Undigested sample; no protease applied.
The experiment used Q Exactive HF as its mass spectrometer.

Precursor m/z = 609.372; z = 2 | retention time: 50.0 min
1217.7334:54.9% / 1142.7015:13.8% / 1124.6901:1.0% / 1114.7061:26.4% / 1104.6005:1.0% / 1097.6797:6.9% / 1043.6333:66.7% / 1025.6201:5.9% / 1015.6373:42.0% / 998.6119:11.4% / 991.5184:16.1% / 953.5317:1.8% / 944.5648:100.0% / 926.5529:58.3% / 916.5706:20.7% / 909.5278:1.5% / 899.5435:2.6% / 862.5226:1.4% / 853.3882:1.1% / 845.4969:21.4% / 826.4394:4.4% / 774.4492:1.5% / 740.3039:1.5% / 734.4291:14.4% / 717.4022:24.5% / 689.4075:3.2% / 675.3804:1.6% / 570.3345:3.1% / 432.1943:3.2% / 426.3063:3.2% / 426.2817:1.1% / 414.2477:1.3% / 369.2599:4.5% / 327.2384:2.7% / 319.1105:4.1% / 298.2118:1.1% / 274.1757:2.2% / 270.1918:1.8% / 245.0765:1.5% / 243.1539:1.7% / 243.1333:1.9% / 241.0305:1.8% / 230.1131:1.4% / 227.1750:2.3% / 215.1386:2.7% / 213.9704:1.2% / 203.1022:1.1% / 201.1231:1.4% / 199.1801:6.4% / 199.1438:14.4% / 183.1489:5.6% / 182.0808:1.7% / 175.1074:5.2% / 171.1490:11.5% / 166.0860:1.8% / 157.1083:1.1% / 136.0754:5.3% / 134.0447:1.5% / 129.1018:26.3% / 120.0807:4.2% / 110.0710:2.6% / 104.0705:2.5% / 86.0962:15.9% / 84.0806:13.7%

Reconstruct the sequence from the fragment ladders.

Precursor m/z 609.372, charge 2+, neutral mass 1216.729 Da.

b series, read from the N-terminus, starting from a proton (1.007):
b2 270.1918: +269.1845 = a gap, perhaps L/I + R
b3 369.2599: +99.0681 = V
b4 426.2817: +57.0218 = G
b6 570.3345: +144.0528 = a gap, perhaps G + S
b7 717.4022: +147.0677 = F
b8 845.4969: +128.0947 = K
b9 944.5648: +99.0679 = V
b10 1043.6333: +99.0685 = V
b11 1142.7015: +99.0682 = V
Delta (MH+ - H2O - last b): 57.02 = G

These singly charged ions give only part of the sequence: <269.1845>VG<144.0528>FKVVVG.

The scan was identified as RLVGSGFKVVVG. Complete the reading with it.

- RL: calculated 269.185, observed 269.1845
- SG: calculated 144.053, observed 144.0528
Peptide mass: 1216.729 Da (calculated).

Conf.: firm
Fragment annotation:
175.11	y2
274.18	y3
270.19	b2
369.26	b3
426.28	b4
570.33	b6
717.40	b7
845.50	b8
944.56	b9
1043.63	b10
1142.70	b11
774.45	y8-H2O
414.25	b8-H2O(2+)
926.55	b9-H2O
1025.62	b10-H2O
1124.69	b11-H2O
689.41	a7
916.57	a9
1015.64	a10
1114.71	a11
1217.73	precursor
171.15	int. VV-CO
199.14	int. VV
298.21	int. VVV
327.24	int. KVV
426.31	int. KVVV
84.08	immonium K-NH3
86.10	immonium L/I
120.08	immonium F